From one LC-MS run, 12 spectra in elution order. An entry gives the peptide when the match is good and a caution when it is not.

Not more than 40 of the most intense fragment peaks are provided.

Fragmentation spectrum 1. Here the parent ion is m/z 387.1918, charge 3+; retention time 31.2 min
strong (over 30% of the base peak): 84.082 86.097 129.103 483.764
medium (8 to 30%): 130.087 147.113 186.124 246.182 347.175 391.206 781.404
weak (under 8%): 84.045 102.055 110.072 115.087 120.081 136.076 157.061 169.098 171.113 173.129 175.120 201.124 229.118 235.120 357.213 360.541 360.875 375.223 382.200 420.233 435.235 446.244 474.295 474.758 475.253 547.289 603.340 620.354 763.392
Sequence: no reliable match

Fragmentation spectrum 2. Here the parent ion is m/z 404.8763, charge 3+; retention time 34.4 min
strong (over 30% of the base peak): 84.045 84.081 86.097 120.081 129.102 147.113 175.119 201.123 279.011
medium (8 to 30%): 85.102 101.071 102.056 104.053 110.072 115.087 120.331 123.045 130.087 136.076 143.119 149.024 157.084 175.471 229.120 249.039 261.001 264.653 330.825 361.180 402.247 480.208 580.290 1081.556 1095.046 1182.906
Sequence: unknown

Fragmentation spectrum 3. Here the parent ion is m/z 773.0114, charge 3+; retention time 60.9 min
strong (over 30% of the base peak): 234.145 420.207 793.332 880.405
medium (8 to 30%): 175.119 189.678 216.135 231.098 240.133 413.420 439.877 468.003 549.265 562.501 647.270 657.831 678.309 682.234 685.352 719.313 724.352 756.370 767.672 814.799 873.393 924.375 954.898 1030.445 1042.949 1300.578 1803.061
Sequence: KEGQELAGEDENHPFTDGESK
Match probability: 0.90
Matched peaks: 880.405 -> y8 | 234.145 -> y2 | 420.207 -> y4 | 719.313 -> b13++ | 1300.578 -> b12 | 216.135 -> y2-H2O | 240.133 -> b2-H2O | 873.393 -> y16++ | 1030.445 -> y19++ | 685.352 -> b6 | 647.270 -> PFTDGE internal

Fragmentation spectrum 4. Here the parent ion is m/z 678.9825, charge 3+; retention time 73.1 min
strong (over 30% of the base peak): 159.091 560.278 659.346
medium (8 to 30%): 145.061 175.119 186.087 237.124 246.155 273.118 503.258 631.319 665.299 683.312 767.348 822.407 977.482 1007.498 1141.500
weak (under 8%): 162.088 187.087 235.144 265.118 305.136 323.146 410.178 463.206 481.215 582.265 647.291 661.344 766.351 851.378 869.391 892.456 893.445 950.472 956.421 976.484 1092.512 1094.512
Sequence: ANEMYKFMTPYVSSNPR
Match probability: 0.80
Alternative assignments: another sequence or form (0.20)
Matched peaks: 560.278 -> y5 | 659.346 -> y6 | 822.407 -> y7 | 237.124 -> y4++ | 186.087 -> b2 | 175.119 -> y1

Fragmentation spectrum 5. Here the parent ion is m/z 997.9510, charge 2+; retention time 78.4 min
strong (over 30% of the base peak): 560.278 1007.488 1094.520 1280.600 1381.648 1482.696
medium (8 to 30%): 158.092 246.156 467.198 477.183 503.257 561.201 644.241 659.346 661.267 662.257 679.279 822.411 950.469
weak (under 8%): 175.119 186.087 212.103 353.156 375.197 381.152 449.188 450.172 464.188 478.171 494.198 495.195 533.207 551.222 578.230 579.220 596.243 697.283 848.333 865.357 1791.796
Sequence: not identified

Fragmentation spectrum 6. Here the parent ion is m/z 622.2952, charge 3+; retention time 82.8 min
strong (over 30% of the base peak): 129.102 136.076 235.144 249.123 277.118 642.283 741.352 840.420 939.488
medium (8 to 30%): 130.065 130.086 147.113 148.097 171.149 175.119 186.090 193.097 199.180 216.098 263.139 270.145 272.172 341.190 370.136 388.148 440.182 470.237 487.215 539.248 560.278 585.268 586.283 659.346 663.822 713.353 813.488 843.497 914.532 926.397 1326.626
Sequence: no reliable match

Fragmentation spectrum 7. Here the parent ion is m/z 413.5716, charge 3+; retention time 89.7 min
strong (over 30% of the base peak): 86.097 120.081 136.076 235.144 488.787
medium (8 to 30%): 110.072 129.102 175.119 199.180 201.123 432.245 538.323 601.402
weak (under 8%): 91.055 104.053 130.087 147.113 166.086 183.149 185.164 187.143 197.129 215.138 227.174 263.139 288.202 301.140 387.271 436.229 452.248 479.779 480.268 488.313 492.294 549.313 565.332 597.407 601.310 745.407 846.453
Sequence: YVIFNRASLR
Match probability: 0.85
Alternative assignments: another sequence or form (0.15)
Matched peaks: 136.076 -> Y immonium | 488.787 -> y8++ | 86.097 -> L/I immonium | 235.144 -> a2 | 120.081 -> F immonium | 175.119 -> y1 | 538.323 -> y9++ | 432.245 -> y7++ | 201.123 -> SL internal | 263.139 -> b2 | 288.202 -> y2 | 479.779 -> y8-H2O++

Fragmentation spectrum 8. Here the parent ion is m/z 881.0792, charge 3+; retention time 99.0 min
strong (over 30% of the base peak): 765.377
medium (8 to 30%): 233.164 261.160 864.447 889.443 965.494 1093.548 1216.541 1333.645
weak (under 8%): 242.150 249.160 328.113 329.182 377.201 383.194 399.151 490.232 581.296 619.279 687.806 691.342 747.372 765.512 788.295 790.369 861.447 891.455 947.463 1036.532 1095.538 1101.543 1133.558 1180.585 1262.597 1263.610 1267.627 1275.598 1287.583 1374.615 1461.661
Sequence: unknown

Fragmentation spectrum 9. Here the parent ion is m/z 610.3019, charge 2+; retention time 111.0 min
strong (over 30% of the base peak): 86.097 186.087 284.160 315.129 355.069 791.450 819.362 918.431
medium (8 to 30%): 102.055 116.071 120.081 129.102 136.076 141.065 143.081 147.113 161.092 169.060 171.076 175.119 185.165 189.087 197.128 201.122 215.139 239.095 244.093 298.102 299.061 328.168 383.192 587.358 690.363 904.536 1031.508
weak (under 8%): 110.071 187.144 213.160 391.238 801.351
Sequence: unassigned

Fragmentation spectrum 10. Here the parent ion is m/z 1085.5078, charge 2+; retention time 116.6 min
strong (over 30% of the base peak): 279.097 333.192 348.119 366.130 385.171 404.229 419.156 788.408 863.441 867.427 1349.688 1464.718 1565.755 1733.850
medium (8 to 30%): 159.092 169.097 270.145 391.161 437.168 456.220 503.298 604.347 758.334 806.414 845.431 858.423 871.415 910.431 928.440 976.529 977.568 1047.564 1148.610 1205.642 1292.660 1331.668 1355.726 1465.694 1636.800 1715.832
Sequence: none found

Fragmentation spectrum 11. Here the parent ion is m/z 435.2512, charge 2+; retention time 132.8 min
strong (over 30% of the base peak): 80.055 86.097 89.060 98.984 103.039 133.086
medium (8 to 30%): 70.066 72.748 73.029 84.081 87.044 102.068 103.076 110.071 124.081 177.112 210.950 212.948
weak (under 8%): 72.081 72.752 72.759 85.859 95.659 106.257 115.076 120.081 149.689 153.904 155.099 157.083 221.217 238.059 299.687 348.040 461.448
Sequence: no confident match

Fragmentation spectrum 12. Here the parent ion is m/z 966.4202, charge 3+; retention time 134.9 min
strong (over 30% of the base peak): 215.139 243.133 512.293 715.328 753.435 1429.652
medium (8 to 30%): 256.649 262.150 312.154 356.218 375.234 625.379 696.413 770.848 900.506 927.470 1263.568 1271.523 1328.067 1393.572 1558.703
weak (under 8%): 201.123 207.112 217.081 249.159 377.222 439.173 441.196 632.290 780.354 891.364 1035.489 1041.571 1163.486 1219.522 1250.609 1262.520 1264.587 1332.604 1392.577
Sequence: no reliable match

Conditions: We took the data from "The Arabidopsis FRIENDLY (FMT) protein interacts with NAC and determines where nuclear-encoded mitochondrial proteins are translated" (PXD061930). This sample is of Arabidopsis thaliana origin. The study asks which proteins are near the Arabidopsis FRIENDLY (FMT) protein during translation, using TurboID proximity labelling. Seedlings expressing Turbo-FMT or the Turbo-YFP control were labelled with biotin, with or without prior cycloheximide to block translation. Biotinylated proteins were purified and identified by LC-MS/MS. The sample: material: seedlings; time: 8 days growth, 6 h biotin labelling; medium: liquid medium; extract: streptavidin-purified biotinylated proteins, on-bead trypsin digest. The enzyme used for digestion was trypsin. Spectra from Q Exactive Plus.